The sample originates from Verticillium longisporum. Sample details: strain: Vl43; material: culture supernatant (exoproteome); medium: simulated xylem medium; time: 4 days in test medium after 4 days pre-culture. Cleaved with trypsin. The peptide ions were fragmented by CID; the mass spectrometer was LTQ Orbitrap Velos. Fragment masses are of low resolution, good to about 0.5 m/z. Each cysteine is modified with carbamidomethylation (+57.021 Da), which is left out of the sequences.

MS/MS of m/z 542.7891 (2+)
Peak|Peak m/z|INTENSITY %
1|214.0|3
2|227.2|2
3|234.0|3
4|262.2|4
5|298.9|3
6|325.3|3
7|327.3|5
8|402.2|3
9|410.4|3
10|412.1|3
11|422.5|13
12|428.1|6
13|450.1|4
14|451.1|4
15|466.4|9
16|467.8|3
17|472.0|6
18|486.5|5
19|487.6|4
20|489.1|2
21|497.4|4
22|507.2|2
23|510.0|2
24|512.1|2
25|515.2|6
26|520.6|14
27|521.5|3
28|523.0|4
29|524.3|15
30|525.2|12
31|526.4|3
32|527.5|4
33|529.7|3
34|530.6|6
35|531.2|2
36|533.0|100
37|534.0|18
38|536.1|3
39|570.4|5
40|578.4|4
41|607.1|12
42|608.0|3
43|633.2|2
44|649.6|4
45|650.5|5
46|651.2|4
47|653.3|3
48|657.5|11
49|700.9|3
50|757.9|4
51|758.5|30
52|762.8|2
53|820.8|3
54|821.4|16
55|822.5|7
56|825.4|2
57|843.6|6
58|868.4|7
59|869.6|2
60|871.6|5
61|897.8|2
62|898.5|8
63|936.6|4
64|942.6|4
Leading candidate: AAAITSYM[+15.9949]IK, probability 99%
Mods: oxidation on M8
Precursor mass error: +0.2 ppm
Share of listed intensity explained: 15%
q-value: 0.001
Observed mass: 1083.564 Da
Assigned peaks: b4 (327.3) | b5-H2O (410.4) | b6-H2O (497.4) | y4 (570.4) | y5 (657.5) | y6 (758.5) | b8 (825.4) | y7 (871.6) | y8 (942.6)